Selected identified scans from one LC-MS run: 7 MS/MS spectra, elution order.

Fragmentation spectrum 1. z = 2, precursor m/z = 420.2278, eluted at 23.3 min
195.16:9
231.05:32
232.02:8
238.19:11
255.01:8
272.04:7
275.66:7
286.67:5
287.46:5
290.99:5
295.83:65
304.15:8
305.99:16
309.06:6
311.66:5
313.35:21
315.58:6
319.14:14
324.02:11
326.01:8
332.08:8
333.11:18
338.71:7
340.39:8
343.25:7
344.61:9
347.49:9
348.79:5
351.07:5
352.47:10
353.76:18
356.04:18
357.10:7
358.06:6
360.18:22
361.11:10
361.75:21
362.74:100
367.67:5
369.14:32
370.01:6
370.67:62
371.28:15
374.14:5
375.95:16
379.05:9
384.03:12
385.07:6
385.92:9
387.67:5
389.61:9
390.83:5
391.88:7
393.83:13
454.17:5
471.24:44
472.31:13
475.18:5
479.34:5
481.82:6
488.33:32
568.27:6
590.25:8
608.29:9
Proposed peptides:
* DRAKHGGV (confidence 0.99)
Monoisotopic mass: 838.4409 Da
Share of listed intensity explained: 27%
Ion assignments:
255.01,b2-NH3
272.04,b2
343.25,b3
362.74,y7^2
369.14,y4
370.01,y4+i
454.17,b4-NH3
471.24,b4
472.31,b4+i
568.27,y6
590.25,b5-H2O
608.29,b5

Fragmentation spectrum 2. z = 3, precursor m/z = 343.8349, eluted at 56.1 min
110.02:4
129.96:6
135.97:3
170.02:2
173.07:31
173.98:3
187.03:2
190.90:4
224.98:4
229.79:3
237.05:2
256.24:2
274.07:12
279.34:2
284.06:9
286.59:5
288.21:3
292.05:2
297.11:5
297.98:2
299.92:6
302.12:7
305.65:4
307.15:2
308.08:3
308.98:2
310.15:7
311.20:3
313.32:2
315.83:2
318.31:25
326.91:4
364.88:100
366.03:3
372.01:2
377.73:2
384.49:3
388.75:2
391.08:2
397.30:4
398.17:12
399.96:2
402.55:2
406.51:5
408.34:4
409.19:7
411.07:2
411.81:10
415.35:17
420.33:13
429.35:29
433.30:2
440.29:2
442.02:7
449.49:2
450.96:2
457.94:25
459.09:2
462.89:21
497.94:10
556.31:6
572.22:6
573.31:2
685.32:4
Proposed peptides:
* DWRYVHPG (confidence 0.99)
Monoisotopic mass: 1028.4828 Da
Share of listed intensity explained: 53%
From protein: Uncharacterized protein C1840.07c (SPCC1840.07c, O74480)
Ion assignments:
110.02,H immonium
135.97,Y immonium
173.07,y2
274.07,a2
284.06,b2-H2O
302.12,b2
310.15,y3
364.88,y6^2
409.19,y4
420.33,b6-H2O^2
429.35,b6^2
457.94,y7^2
572.22,y5
573.31,y5+i

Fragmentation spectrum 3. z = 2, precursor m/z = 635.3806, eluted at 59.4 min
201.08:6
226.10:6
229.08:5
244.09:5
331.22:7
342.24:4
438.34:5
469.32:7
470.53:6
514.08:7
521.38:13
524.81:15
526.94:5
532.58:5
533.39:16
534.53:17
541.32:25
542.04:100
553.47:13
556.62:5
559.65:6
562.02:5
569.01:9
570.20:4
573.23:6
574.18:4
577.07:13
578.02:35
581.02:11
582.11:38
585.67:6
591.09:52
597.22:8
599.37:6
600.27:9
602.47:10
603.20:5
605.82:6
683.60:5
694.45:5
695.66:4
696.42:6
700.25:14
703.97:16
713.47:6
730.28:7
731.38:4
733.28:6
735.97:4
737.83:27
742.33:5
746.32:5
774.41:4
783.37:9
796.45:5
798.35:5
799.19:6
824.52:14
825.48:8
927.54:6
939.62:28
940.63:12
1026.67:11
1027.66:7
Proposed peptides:
* DKSPERLLKLA (confidence 0.99)
Monoisotopic mass: 1268.7452 Da
Share of listed intensity explained: 31%
From protein: Negative regulator of ofd1 (nro1, Q9USJ7)
Ion assignments:
226.10,b2-H2O
244.09,b2
534.53,b9^2
569.01,y10-H2O^2
578.02,y10^2
582.11,b10-H2O^2
591.09,b10^2
824.52,y7-H2O
825.48,y7-H2O+i
939.62,y8 or b8
1026.67,y9
1027.66,y9+i

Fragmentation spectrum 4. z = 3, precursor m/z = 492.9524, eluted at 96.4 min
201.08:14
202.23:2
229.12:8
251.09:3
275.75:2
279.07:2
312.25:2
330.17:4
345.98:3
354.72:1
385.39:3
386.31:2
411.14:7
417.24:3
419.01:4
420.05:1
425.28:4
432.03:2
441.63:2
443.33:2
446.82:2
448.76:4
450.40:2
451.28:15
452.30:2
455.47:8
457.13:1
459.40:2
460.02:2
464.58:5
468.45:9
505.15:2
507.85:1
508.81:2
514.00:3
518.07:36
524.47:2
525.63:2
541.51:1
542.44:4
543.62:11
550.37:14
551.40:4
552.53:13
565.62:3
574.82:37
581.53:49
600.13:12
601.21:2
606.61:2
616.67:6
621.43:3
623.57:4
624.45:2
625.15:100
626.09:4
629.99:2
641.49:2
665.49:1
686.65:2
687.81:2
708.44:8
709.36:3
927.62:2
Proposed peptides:
* DLTLVVKSAVFRE (confidence 0.99)
Monoisotopic mass: 1475.8348 Da
Share of listed intensity explained: 62%
From protein: Single-stranded TG1-3 DNA-binding protein (tcg1, Q9HEQ9)
Ion assignments:
201.08,a2
229.12,b2
330.17,b3
385.39,b7^2
419.01,y7^2
425.28,b4-H2O
451.28,y3
452.30,y3+i
455.47,b9-H2O^2
459.40,y8-H2O^2
468.45,y8^2
514.00,b10^2
518.07,y9^2
542.44,b5
550.37,y4
551.40,y4+i
574.82,y10^2
621.43,y5
625.15,y11^2
708.44,y6
709.36,y6+i
927.62,b9

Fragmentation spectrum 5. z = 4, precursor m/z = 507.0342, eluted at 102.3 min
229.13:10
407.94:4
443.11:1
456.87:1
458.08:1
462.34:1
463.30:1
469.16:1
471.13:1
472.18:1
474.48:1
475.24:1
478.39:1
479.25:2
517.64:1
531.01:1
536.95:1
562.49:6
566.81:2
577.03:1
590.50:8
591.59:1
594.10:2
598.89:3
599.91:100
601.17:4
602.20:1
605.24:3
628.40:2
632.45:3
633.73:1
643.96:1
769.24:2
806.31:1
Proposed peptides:
* DERKAVDPVWKVPYLPL (confidence 0.90)
Monoisotopic mass: 2024.1095 Da
Share of listed intensity explained: 70%
From protein: 2-isopropylmalate synthase (leu3, O59736)
Ion assignments:
229.13,y2
590.50,b10-NH3^2
598.89,b10^2
599.91,b15^3 or b5

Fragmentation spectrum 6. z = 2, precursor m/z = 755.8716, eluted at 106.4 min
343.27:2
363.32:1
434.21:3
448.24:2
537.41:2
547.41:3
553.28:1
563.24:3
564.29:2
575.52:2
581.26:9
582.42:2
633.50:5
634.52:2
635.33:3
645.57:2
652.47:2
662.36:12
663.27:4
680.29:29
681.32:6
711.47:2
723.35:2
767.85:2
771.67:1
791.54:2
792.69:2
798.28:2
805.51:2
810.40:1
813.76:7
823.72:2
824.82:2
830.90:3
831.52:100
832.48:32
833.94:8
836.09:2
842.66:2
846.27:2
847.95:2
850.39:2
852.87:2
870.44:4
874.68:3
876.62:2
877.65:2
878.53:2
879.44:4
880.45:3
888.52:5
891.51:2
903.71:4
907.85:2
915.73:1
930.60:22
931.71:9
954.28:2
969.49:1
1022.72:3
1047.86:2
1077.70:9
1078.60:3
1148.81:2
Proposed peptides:
* DSC(cam)AFVPTPFTIR (confidence 0.90)
Monoisotopic mass: 1509.7286 Da
Share of listed intensity explained: 69%
From protein: Eukaryotic translation initiation factor 3 subunit F (eif3f, O43060)
Ion assignments:
434.21,b4
563.24,b5-H2O
581.26,b5
582.42,b5+i
633.50,y5
634.52,y5+i
662.36,b6-H2O
663.27,b6-H2O+i
680.29,b6
681.32,b6+i
831.52,y7
832.48,y7+i
878.53,b8
930.60,y8
931.71,y8+i
1077.70,y9
1078.60,y9+i

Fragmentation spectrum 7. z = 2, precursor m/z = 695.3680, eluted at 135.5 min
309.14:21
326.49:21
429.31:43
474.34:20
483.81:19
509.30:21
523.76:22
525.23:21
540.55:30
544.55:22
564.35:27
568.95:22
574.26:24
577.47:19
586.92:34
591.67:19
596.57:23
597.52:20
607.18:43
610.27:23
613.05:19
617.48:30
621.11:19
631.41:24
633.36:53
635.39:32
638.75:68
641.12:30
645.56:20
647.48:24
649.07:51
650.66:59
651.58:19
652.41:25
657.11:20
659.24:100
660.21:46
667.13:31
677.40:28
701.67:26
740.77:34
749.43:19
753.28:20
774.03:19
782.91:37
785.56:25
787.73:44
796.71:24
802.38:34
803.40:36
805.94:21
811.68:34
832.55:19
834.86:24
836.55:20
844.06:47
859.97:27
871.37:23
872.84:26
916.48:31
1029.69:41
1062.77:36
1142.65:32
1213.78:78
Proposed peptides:
* DIVTEMNLLLASA (confidence 0.99)
Monoisotopic mass: 1388.7221 Da
Share of listed intensity explained: 18%
From protein: Suppressor of glycerol defect protein 1 (sgd1, O13971)
Ion assignments:
429.31,b4
474.34,y5
701.67,y7
803.40,b7
832.55,y8
916.48,b8
1029.69,b9
1062.77,y10
1142.65,b10
1213.78,b11

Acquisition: The biological source of the sample is Schizosaccharomyces pombe OY26. The sample: strain: oy26; material: whole cell lysate; extract: in-gel digest with AspN. For digestion, Asp-N was used. Mass spectrometer: LTQ Orbitrap Elite. Fragmentation method: CID. MS2 resolution: low (0.5 m/z tolerance).